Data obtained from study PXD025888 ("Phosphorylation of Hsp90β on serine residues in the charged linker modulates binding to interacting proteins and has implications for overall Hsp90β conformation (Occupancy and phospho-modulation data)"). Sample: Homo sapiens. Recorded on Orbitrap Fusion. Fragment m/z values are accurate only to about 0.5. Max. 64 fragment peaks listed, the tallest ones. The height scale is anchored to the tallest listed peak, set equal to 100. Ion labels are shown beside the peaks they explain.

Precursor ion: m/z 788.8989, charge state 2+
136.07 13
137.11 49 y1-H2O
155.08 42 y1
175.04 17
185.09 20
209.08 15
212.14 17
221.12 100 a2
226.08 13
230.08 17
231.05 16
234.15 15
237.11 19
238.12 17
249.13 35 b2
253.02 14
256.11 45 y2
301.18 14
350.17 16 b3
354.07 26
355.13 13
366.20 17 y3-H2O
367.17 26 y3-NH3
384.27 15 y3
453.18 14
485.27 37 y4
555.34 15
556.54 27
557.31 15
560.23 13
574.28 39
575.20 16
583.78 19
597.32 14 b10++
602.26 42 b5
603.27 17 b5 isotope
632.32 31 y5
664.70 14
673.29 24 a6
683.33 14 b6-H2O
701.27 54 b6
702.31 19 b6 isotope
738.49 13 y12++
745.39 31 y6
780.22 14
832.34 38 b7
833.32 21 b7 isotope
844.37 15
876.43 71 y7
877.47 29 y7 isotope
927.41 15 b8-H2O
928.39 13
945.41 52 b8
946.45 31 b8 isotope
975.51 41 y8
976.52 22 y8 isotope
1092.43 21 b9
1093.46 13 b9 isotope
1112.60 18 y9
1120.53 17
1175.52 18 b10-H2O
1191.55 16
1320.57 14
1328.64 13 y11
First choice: TFTDHVMLFTQTK[Label:13C(6)15N(2)]
Reliability: very strong
Formula: C65[13C]6H109N15[15N]2O21S
Precursor error: -0.9 ppm
Intensity explained: 67%
Taxon: Homo sapiens
Residues whose order the peaks leave open: none